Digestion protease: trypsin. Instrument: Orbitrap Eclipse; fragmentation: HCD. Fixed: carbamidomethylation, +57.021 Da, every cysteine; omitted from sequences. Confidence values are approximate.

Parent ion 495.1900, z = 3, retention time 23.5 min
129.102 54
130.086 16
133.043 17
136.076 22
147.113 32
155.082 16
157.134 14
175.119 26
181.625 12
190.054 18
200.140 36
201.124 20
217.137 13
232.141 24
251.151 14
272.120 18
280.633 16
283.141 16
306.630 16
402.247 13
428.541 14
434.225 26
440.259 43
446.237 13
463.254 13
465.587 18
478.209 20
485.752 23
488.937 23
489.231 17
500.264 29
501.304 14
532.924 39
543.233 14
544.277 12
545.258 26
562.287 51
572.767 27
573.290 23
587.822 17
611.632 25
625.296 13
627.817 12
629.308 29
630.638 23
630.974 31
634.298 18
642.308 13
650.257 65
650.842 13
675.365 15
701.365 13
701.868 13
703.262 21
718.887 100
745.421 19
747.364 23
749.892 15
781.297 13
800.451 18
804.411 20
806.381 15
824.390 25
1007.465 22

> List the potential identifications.
- HYQNCMGDMDGR	secure

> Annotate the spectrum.
175.119 [y1] | 232.141 [y2] | 478.209 [y4] | 650.257 [y6] | 781.297 [y7] | 543.233 [b4] | 272.120 [b4++] | 703.262 [b5] | 133.043 [immonium C(cam)] | 136.076 [immonium Y]

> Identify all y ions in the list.
y1, y2, y4, y6 and y7.